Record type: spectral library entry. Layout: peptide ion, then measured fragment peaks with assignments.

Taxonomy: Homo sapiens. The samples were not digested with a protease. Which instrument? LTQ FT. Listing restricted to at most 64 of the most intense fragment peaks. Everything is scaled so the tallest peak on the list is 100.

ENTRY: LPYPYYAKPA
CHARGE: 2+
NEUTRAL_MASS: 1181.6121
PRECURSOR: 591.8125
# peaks
[1182.6146,100] = precursor
[809.4168,93] = y7
[972.4800,56] = y8
[187.1071,49] = y2
[996.5126,33] = b8
[1069.5421,30] = y9
[233.1275,29] = internal PY-28
[623.3165,28] = internal PYYAK
[136.0752,24] = imm Y
[129.1018,22]
[211.1434,20] = b2
[261.1225,20] = internal PY
[136.0614,20]
[133.0854,17]
[183.1486,16] = a2
[495.2229,16] = internal PYYA
[374.2054,14] = b3
[424.1854,14] = internal YPY
[786.3812,11]
[494.0267,11]
[868.4269,11] = b7
[131.0700,10]
[221.0844,9]
[175.0963,8]
[512.1637,8]
[120.0806,7]
[424.2824,7]
[753.9474,7]
[711.8083,7]
[615.5189,6]
[348.0686,6]
[797.3878,6] = b6
[886.4897,6]
[263.1380,6]
[604.8824,6]
[741.2609,6]
[551.5101,6]
[747.9798,5]
[696.5753,5]
[447.5038,5]
[1070.5255,5]
[556.2915,5]
[696.2267,5]
[560.2758,5]
[858.0297,5]
[159.0648,5]
[678.2284,5]
[673.6317,5]
[921.4312,5]
[661.9415,5]
[562.4537,5]
[664.4677,5]
[618.4913,5]
[669.6053,5]
[578.1459,5]
[549.3026,4] = y5
[840.4316,4] = a7
[634.3237,4] = b5
[556.1417,4]
[681.6195,4]
[612.8550,4]
[807.8099,4]
[315.2012,4] = y3
[456.8651,4]
END
Match confidence: 99%